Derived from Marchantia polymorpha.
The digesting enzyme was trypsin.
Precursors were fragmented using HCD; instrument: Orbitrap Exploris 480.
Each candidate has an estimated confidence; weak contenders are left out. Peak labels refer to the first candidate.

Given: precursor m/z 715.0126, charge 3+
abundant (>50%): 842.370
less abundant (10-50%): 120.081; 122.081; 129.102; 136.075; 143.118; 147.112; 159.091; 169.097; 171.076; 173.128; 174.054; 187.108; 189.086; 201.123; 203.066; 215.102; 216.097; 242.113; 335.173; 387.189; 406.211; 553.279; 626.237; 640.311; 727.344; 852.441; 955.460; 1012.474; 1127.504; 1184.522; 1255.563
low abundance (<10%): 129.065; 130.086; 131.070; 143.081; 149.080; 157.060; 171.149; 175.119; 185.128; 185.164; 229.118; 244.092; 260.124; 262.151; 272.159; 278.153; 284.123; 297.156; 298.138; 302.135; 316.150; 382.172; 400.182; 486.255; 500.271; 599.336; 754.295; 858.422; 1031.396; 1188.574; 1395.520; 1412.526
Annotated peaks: y8+ (842.370); y7+ (727.344); y12+ (1184.522); y1-H2O+ (129.102); y1+ (147.112); y10+ (1012.474); y4+ (406.211); y3+ (335.173); int. DSLA (387.189); b2+ (215.102); int. STA-H2O (242.113); int. SL (201.123); int. TS-H2O (171.076); imm. F (120.081); int. SL-CO (173.128); int. TS (189.086); y6+ (640.311); y5+ (553.279); a2+ (187.108); y9+ (955.460); y13+ (1255.563); y11+ (1127.504); int. DS (203.066); y1-NH3+ (130.086); b3+ (302.135); b5+ (486.255); int. AG (129.065); int. AGD (244.092); int. SLA (272.159); int. DSL (316.150); b6+ (599.336); int. ID (229.118); int. DSL-H2O (298.138); b3-H2O+ (284.123); int. LA (185.128); b13+ (1188.574); y2+ (278.153); int. STA (260.124)
First choice: VDSLALTSTAGDGIDSSFAGMK
Match probability: 99%
Alternative assignments: none
Chemical formula: C90H147N23O35S | Theoretical neutral mass: 2142.0151 Da | Precursor error: +0.4 ppm | Bond coverage: 17 of 21 | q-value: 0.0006 | Protein match: Eukaryotic translation initiation factor 2 subunit beta (AXG93_1024s1010, A0A176VPK6) | Position in protein: 54-75 | Precursor neutral mass: 2142.016 Da